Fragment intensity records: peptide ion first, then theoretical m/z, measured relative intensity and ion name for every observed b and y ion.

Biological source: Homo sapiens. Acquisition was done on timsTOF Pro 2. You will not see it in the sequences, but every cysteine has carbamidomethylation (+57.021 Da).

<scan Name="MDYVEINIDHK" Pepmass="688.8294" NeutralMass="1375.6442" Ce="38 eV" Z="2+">
<peaks>
<Peak x="284.1717" h="68" assignment="y2"/>
<Peak x="399.1987" h="31" assignment="y3"/>
<Peak x="410.1380" h="46" assignment="b3"/>
<Peak x="509.2065" h="98" assignment="b4"/>
<Peak x="512.2827" h="44" assignment="y4"/>
<Peak x="626.3256" h="68" assignment="y5"/>
<Peak x="638.2490" h="59" assignment="b5"/>
<Peak x="739.4097" h="99" assignment="y6"/>
<Peak x="868.4523" h="79" assignment="y7"/>
<Peak x="967.5207" h="100" assignment="y8"/>
<Peak x="1130.5841" h="56" assignment="y9"/>
<Peak x="1245.6110" h="56" assignment="y10"/>
</peaks>
</scan>

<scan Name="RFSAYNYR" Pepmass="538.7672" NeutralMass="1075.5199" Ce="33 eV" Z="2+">
<peaks>
<Peak x="391.2088" h="97" assignment="b3"/>
<Peak x="625.3093" h="48" assignment="b5"/>
<Peak x="686.3256" h="100" assignment="y5"/>
<Peak x="739.3522" h="89" assignment="b6"/>
<Peak x="773.3577" h="75" assignment="y6"/>
<Peak x="902.4155" h="94" assignment="b7"/>
<Peak x="920.4261" h="92" assignment="y7"/>
</peaks>
</scan>

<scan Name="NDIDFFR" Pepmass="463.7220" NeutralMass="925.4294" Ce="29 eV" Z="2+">
<peaks>
<Peak x="230.0771" h="42" assignment="b2"/>
<Peak x="322.1874" h="57" assignment="y2"/>
<Peak x="343.1612" h="100" assignment="b3"/>
<Peak x="469.2558" h="61" assignment="y3"/>
<Peak x="584.2827" h="75" assignment="y4"/>
<Peak x="697.3668" h="75" assignment="y5"/>
<Peak x="812.3937" h="42" assignment="y6"/>
</peaks>
</scan>

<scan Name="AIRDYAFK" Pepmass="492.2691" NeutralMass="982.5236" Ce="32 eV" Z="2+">
<peaks>
<Peak x="294.1812" h="45" assignment="y2"/>
<Peak x="365.2183" h="42" assignment="y3"/>
<Peak x="456.2565" h="54" assignment="b4"/>
<Peak x="528.2817" h="61" assignment="y4"/>
<Peak x="619.3198" h="60" assignment="b5"/>
<Peak x="643.3086" h="16" assignment="y5"/>
<Peak x="690.3569" h="100" assignment="b6"/>
<Peak x="799.4097" h="49" assignment="y6"/>
<Peak x="837.4254" h="40" assignment="b7"/>
<Peak x="912.4938" h="15" assignment="y7"/>
</peaks>
</scan>

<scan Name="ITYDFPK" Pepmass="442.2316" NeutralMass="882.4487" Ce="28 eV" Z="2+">
<peaks>
<Peak x="244.1656" h="43" assignment="y2"/>
<Peak x="391.2340" h="57" assignment="y3"/>
<Peak x="493.2293" h="61" assignment="b4"/>
<Peak x="506.2609" h="55" assignment="y4"/>
<Peak x="669.3243" h="65" assignment="y5"/>
<Peak x="737.3505" h="28" assignment="b6"/>
<Peak x="770.3719" h="100" assignment="y6"/>
</peaks>
</scan>

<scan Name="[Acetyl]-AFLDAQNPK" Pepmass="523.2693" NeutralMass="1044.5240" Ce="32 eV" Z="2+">
<peaks>
<Peak x="261.1234" h="49" assignment="b2"/>
<Peak x="557.3042" h="28" assignment="y5"/>
<Peak x="672.3311" h="39" assignment="y6"/>
<Peak x="785.4152" h="100" assignment="y7"/>
<Peak x="899.4258" h="34" assignment="b8"/>
<Peak x="932.4836" h="23" assignment="y8"/>
</peaks>
</scan>